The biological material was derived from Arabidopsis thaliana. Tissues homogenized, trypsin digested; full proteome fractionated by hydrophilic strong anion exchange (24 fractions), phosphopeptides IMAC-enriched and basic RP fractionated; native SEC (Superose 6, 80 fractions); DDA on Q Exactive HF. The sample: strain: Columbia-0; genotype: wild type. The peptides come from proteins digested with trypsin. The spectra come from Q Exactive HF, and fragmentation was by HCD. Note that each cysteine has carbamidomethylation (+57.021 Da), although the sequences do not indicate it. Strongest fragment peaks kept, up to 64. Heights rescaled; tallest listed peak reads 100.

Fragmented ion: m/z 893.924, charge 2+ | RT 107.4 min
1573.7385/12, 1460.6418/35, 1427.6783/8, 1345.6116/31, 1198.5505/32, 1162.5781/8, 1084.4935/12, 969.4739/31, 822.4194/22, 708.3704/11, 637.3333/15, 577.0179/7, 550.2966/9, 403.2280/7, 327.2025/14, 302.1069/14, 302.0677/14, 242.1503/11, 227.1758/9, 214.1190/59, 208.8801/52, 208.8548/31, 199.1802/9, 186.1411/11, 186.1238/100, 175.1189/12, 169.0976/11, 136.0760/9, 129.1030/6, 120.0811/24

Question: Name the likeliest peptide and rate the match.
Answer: NVLDFNDFNASFLDR
Estimated probability: 0.99

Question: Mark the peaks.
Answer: immonium F at 120.0811, y1 at 175.1189, a2 at 186.1238, b2 at 214.1190, b3 at 327.2025, y3 at 403.2280, y4 at 550.2966, y5 at 637.3333, y6 at 708.3704, y7 at 822.4194, y8 at 969.4739, y9 at 1084.4935, y10 at 1198.5505, y11 at 1345.6116, y12 at 1460.6418, y13 at 1573.7385